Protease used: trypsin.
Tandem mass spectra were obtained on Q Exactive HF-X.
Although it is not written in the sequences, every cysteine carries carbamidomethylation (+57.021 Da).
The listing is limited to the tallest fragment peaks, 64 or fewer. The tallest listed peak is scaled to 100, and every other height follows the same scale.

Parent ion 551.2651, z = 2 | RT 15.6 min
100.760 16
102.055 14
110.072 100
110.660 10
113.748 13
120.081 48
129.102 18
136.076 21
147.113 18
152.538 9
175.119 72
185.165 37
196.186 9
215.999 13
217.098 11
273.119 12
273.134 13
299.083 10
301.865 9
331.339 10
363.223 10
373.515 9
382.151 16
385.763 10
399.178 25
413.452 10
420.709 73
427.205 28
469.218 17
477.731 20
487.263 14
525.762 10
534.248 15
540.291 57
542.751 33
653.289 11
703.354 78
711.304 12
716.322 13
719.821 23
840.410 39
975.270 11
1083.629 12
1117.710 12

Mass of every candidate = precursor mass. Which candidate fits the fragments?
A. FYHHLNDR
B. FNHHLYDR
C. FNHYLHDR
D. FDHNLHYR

Answer: C

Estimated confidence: 99%
Matched peaks: 110.072 -> immonium H, 120.081 -> immonium F, 136.076 -> immonium Y, 175.119 -> y1, 273.119 -> y2-NH3, 382.151 -> b3-NH3, 399.178 -> b3, 420.709 -> y6(2+), 427.205 -> y3, 469.218 -> y7-NH3(2+), 477.731 -> y7(2+), 540.291 -> y4, 542.751 -> parent-NH3(2+), 703.354 -> y5, 840.410 -> y6